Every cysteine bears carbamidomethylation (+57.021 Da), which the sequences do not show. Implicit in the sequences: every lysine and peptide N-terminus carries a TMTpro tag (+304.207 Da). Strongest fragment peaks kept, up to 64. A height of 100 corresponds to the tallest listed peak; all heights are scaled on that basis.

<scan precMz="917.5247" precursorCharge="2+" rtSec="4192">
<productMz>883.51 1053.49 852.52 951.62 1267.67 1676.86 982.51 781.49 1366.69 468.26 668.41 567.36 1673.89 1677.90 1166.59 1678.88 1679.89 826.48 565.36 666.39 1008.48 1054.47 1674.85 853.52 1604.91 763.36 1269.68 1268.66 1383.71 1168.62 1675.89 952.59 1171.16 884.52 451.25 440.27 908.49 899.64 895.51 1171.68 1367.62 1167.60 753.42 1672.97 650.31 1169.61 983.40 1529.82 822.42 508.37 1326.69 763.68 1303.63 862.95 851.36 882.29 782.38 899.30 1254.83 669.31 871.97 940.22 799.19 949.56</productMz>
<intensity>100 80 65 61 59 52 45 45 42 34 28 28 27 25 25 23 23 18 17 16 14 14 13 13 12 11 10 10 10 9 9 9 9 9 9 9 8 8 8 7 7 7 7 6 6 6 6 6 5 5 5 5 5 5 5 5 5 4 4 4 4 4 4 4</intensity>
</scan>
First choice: YVTIAVGCTGGK
Reliability: 99%
PTMs: only the fixed ones
Theoretical neutral mass: 1833.0316 Da
Share of listed intensity explained: 75%
Neutral mass: 1833.035 Da
Stretches of unproven order: none
Assignments: y6 at 883.51, y8 at 1053.49, b5 at 852.52, b6 at 951.62, y10 at 1267.67, y7 at 982.51, b4 at 781.49, y11 at 1366.69, b1 at 468.26, b3 at 668.41, b2 at 567.36, y9 at 1166.59, y5 at 826.48, y3 at 565.36, y4 at 666.39, b7 at 1008.48, y8 isotope at 1054.47, b5 isotope at 853.52, b4-H2O at 763.36, b9 at 1269.68, y10 isotope at 1268.66, b11 at 1383.71, b8 at 1168.62, b6 isotope at 952.59, y6 isotope at 884.52, y1 at 451.25, a1 at 440.27, prec-H2O 2+ at 908.49, y11 isotope at 1367.62, y9 isotope at 1167.60, a4 at 753.42, b3-H2O at 650.31, b8 isotope at 1169.61, y7 isotope at 983.40, y2 at 508.37, b10 at 1326.69, b4 isotope at 782.38, b3 isotope at 669.31

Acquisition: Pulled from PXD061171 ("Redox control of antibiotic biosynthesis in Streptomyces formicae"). Source species: Streptomyces formicae. Conditions of this sample: material: whole-cell biomass; medium: SFM agar; time: 5 days growth. Digestion protease: trypsin. Fragment spectra were generated by CID and measured on Orbitrap Eclipse. Low-resolution MS/MS; allow 0.5 m/z on fragment masses.